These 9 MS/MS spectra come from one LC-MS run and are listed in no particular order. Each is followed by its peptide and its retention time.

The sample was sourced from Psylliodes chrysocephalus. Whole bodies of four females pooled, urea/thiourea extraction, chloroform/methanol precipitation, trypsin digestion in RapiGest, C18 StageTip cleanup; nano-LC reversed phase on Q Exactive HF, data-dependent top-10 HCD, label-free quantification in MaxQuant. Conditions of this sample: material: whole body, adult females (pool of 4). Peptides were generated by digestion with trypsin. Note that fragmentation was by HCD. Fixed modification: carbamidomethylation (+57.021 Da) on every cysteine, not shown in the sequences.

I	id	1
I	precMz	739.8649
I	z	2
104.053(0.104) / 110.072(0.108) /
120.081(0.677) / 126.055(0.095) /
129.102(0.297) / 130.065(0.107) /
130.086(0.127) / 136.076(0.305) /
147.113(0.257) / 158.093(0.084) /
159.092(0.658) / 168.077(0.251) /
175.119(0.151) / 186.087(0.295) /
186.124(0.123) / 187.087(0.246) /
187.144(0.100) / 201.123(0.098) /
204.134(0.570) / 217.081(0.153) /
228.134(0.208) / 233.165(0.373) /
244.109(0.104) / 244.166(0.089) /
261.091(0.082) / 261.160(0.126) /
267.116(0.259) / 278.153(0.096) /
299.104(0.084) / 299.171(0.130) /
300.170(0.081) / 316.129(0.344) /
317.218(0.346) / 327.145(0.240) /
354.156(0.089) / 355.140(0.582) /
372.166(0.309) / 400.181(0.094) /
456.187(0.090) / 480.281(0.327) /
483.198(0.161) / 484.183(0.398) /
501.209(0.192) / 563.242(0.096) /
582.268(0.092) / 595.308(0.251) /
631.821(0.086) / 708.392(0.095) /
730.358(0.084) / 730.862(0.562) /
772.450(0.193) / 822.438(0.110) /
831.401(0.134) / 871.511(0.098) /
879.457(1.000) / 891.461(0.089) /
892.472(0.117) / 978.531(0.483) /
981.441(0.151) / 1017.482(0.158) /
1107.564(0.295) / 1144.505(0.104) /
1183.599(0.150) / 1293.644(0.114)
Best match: QGWEVGNIDYLGK - high
Ions assigned: 129.10 [y1-H2O] | 130.09 [y1-NH3] | 136.08 [imm(Y)] | 147.11 [y1] | 158.09 [a2] | 159.09 [imm(W)] | 168.08 [b2-H2O] | 186.09 [b2] | 186.12 [y2-H2O] | 204.13 [y2] | 228.13 [int. NI] | 244.11 [int. GW] | 316.13 [int. WE] | 317.22 [y3] | 354.16 [b3-H2O] | 355.14 [b3-NH3] | 372.17 [b3] | 400.18 [int. EVGN] | 480.28 [y4] | 483.20 [b4-H2O] | 484.18 [b4-NH3] | 501.21 [b4] | 582.27 [b5-H2O] | 595.31 [y5] | 708.39 [y6] | 730.86 [prec-H2O++] | 822.44 [y7] | 879.46 [y8] | 978.53 [y9] | 981.44 [b9-H2O] | 1107.56 [y10] | 1144.51 [b10-H2O] | 1293.64 [y11]
Elution time: 55.5 minutes

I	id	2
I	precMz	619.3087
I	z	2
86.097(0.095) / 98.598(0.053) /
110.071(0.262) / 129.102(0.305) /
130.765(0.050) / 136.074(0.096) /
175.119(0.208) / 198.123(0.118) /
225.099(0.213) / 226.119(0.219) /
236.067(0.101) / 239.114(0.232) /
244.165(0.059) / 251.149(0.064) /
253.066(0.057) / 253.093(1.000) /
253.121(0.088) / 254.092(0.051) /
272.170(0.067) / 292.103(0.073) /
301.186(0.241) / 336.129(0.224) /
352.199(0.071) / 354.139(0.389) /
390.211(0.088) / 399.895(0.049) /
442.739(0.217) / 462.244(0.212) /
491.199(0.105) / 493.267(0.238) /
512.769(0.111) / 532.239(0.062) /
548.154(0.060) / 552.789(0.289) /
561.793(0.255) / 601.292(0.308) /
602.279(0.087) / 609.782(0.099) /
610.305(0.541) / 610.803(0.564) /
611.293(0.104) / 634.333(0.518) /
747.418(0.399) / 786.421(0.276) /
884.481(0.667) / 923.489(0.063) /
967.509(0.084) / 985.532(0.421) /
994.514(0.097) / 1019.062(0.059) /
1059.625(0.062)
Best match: DHTHIMITNR - high
Ions assigned: 86.10 [imm(L/I)] | 110.07 [imm(H)] | 175.12 [y1] | 225.10 [a2] | 239.11 [int. HT] | 251.15 [int. HI] | 253.09 [b2] | 336.13 [b3-H2O] | 352.20 [int. THI] | 354.14 [b3] | 390.21 [y3] | 442.74 [y7++] | 491.20 [b4] | 493.27 [y8++] | 552.79 [y9-H2O++] | 561.79 [y9++] | 610.31 [prec-H2O++] | 610.80 [prec-NH3++] | 634.33 [y5] | 747.42 [y6] | 884.48 [y7] | 967.51 [y8-H2O] | 985.53 [y8]
Elution time: 16.7 minutes

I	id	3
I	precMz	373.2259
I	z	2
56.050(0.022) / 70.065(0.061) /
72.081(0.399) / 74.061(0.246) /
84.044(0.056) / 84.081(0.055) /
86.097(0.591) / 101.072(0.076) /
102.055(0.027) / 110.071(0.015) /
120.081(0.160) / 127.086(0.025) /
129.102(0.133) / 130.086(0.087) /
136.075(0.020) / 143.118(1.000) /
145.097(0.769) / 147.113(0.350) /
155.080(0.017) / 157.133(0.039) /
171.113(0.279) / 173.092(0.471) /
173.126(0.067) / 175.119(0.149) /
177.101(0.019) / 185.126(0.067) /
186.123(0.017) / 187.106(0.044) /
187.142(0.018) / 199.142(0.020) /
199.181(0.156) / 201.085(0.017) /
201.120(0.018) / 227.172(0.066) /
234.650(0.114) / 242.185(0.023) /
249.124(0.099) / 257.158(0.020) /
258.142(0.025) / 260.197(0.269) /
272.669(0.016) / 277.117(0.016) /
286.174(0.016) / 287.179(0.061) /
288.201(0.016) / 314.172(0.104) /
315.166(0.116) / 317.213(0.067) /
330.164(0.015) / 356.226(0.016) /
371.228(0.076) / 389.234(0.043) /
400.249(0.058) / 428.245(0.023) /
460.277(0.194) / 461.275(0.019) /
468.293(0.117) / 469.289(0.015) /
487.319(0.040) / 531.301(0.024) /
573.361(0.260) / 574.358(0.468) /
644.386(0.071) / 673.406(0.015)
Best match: TALAELK - high
Ions assigned: 74.06 [a1] | 84.04 [imm(E-H2O)] | 84.08 [imm(K-NH3)] | 86.10 [imm(L/I)] | 102.06 [imm(E)] | 129.10 [y1-H2O] | 130.09 [y1-NH3] | 145.10 [a2] | 147.11 [y1] | 155.08 [b2-H2O] | 157.13 [int. AL-CO] | 173.09 [b2] | 185.13 [int. AL] | 201.09 [int. AE] | 242.19 [y2-H2O] | 260.20 [y2] | 286.17 [b3] | 287.18 [y5++] | 314.17 [int. LAE] | 371.23 [y3-H2O] | 389.23 [y3] | 460.28 [y4] | 573.36 [y5] | 644.39 [y6]
Elution time: 21.5 minutes

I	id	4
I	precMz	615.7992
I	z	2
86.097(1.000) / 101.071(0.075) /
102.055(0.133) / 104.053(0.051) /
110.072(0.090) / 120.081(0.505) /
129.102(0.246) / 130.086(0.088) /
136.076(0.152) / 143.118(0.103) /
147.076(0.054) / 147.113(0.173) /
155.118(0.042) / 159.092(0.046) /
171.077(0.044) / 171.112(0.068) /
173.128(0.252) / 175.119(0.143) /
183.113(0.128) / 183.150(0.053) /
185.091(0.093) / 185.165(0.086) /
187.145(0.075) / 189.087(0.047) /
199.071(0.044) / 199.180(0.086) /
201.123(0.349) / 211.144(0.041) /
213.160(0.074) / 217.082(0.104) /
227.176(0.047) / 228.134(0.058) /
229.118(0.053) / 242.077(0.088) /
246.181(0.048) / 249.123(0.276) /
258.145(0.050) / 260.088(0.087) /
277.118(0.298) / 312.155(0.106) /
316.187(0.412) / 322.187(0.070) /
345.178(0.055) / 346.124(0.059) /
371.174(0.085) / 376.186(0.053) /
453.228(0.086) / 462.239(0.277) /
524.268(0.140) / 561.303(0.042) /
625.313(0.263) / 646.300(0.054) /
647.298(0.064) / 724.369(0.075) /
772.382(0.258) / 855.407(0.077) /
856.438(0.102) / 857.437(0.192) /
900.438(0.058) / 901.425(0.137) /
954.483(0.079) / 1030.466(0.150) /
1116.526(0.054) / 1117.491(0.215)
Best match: FEVMYVPSMK - high
Ions assigned: 102.06 [imm(E)] | 104.05 [imm(M)] | 120.08 [imm(F)] | 129.10 [y1-H2O] | 130.09 [y1-NH3] | 136.08 [imm(Y)] | 147.11 [y1] | 249.12 [a2] | 277.12 [b2] | 376.19 [b3] | 462.24 [y4] | 561.30 [y5] | 724.37 [y6] | 855.41 [y7] | 954.48 [y8]
Elution time: 52.5 minutes

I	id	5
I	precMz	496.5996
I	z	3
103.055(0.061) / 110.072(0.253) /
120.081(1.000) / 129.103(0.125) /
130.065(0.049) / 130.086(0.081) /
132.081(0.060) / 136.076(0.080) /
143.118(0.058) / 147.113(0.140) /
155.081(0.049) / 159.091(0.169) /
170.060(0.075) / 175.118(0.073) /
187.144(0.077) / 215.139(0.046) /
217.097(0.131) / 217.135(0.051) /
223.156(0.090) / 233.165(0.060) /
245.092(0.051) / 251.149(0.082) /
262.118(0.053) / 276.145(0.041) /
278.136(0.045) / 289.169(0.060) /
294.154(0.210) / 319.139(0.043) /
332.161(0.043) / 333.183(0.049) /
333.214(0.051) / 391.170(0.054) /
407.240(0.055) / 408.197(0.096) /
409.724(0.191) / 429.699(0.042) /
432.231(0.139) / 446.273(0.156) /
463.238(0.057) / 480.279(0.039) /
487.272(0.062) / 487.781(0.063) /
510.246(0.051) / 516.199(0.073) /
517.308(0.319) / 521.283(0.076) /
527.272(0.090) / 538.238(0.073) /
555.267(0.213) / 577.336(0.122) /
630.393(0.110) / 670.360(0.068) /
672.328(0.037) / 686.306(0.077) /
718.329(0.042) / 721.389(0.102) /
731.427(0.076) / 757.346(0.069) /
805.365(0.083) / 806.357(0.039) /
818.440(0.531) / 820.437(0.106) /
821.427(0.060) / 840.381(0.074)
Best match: HFACLGATLALTGR - high
Ions assigned: 110.07 [imm(H)] | 120.08 [imm(F)] | 175.12 [y1] | 333.18 [y3] | 429.70 [b8++] | 446.27 [y4] | 516.20 [b4] | 517.31 [y5] | 630.39 [y6] | 686.31 [b6] | 731.43 [y7] | 757.35 [b7] | 840.38 [b8-H2O]
Elution time: 43.5 minutes

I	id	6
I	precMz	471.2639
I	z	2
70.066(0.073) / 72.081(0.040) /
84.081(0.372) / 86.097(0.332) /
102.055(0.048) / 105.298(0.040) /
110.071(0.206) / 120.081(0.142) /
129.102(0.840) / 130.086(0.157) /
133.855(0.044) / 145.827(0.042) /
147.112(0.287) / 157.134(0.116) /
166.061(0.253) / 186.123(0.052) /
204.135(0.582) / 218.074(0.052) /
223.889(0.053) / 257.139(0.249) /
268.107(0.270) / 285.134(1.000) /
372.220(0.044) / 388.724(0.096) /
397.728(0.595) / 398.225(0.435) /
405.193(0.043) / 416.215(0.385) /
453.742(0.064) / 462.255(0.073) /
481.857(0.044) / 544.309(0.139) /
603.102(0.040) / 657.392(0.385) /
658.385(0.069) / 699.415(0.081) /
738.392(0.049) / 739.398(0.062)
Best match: FHLKPDGK - high
Ions assigned: 70.07 [imm(P)] | 84.08 [imm(K-NH3)] | 86.10 [imm(L/I)] | 110.07 [imm(H)] | 120.08 [imm(F)] | 129.10 [y1-H2O] | 130.09 [y1-NH3] | 147.11 [y1] | 186.12 [y2-H2O] | 204.14 [y2] | 257.14 [a2] | 285.13 [b2] | 388.72 [y7-H2O++] | 397.73 [y7++] | 398.23 [b3] | 416.22 [y4] | 462.26 [prec-H2O++] | 544.31 [y5] | 657.39 [y6] | 738.39 [b6]
Elution time: 15.5 minutes

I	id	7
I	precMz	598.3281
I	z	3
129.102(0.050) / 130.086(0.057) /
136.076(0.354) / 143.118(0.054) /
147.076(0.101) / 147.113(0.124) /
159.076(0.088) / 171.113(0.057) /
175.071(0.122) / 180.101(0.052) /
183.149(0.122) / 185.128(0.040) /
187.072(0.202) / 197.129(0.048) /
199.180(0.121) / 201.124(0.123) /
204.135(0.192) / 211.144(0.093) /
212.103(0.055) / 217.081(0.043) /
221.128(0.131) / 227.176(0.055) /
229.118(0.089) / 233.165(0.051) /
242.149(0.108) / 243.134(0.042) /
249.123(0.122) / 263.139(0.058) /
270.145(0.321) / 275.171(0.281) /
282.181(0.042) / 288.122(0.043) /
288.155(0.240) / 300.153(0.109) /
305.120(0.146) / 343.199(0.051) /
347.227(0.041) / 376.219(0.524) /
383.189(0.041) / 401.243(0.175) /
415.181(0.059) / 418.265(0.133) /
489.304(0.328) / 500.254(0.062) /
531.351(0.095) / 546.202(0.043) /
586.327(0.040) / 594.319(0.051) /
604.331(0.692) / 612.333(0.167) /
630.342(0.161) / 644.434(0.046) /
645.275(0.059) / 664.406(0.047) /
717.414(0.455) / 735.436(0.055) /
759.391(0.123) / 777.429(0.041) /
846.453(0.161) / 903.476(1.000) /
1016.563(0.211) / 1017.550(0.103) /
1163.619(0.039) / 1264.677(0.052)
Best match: SSLLQTFLGELDITAGK - high
Ions assigned: 129.10 [y1-H2O] | 130.09 [y1-NH3] | 143.12 [int. LG-CO] | 147.08 [a2] | 147.11 [y1] | 159.08 [int. GE-CO] | 171.11 [int. LG] | 175.07 [b2] | 180.10 [y4-NH3++] | 187.07 [int. GE] | 199.18 [int. LL-CO] | 201.12 [int. SL] | 204.14 [y2] | 221.13 [int. TF-CO] | 227.18 [int. LL] | 229.12 [int. LD] | 242.15 [int. LQ] | 243.13 [int. EL] | 249.12 [int. TF] | 270.15 [b3-H2O] | 275.17 [y3] | 288.16 [b3] | 300.15 [int. LGE] | 343.20 [int. LQT] | 376.22 [y4] | 401.24 [b4] | 415.18 [int. GELD] | 489.30 [y5] | 604.33 [y6] | 612.33 [b6-H2O] | 630.34 [b6] | 717.41 [y7] | 846.45 [y8] | 903.48 [y9] | 1016.56 [y10] | 1163.62 [y11] | 1264.68 [y12]
Elution time: 86.8 minutes

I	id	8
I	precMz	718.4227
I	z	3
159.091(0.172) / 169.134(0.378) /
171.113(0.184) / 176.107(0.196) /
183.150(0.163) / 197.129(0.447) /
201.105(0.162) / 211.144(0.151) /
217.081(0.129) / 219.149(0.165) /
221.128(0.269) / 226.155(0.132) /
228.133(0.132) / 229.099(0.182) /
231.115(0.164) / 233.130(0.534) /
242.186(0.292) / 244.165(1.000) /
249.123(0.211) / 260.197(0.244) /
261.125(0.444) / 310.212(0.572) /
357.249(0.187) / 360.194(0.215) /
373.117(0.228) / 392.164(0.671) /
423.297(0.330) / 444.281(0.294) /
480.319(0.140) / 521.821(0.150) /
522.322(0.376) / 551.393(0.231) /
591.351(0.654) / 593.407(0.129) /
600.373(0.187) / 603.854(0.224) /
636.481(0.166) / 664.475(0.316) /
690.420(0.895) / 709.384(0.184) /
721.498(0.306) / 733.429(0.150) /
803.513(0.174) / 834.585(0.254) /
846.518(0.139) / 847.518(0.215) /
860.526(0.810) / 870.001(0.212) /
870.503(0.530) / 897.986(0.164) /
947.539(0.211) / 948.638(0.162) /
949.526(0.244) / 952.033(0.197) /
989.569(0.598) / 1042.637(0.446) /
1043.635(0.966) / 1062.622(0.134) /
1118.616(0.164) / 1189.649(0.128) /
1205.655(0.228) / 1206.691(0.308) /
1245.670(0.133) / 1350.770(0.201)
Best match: KIPVLIGINSEEGIVFSLPK - high
Ions assigned: 211.14 [b4-NH3++] | 226.16 [y2-H2O] | 242.19 [b2] | 244.17 [y2] | 310.21 [int. IPV] | 357.25 [y3] | 423.30 [int. IPVL] | 444.28 [y4] | 480.32 [int. PVLIG] | 551.39 [b5] | 591.35 [y5] | 593.41 [int. PVLIGI] | 636.48 [a6] | 664.48 [b6] | 690.42 [y6] | 721.50 [b7] | 803.51 [y7] | 834.59 [b8] | 860.53 [y8] | 947.54 [y18-H2O++] | 948.64 [b9] | 989.57 [y9] | 1118.62 [y10] | 1205.66 [y11] | 1350.77 [b13]
Elution time: 73.4 minutes

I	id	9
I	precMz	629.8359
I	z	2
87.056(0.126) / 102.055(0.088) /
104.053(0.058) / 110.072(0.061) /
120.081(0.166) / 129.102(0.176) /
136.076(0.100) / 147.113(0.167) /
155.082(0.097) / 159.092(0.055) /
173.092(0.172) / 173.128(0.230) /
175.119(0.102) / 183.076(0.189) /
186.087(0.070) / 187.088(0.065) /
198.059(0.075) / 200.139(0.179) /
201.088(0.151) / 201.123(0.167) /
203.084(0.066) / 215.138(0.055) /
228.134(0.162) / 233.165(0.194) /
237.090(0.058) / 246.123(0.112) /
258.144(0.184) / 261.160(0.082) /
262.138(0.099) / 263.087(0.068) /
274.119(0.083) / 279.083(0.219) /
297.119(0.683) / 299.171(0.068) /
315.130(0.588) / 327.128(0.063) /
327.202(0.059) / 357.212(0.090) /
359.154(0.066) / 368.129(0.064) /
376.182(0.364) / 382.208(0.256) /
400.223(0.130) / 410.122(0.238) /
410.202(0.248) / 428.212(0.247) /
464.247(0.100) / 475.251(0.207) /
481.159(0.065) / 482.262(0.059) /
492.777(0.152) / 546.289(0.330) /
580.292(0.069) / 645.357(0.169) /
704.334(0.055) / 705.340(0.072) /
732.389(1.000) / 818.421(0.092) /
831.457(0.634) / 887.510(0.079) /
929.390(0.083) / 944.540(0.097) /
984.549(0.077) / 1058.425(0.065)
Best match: EANLVSVAVNDK - high
Ions assigned: 87.06 [imm(N)] | 102.06 [a1] | 129.10 [y1-H2O] | 147.11 [y1] | 173.09 [a2] | 183.08 [b2-H2O] | 186.09 [int. AN] | 200.14 [int. NL-CO] | 201.09 [b2] | 228.13 [int. NL] | 258.14 [int. SVA] | 262.14 [y2] | 297.12 [b3-H2O] | 299.17 [int. ANL] | 315.13 [b3] | 327.20 [int. NLV] | 357.21 [int. VSVA] | 359.15 [y3-NH3] | 376.18 [y3] | 410.20 [b4-H2O] | 428.21 [b4] | 475.25 [y4] | 546.29 [y5] | 645.36 [y6] | 732.39 [y7] | 831.46 [y8] | 944.54 [y9]
Elution time: 33.1 minutes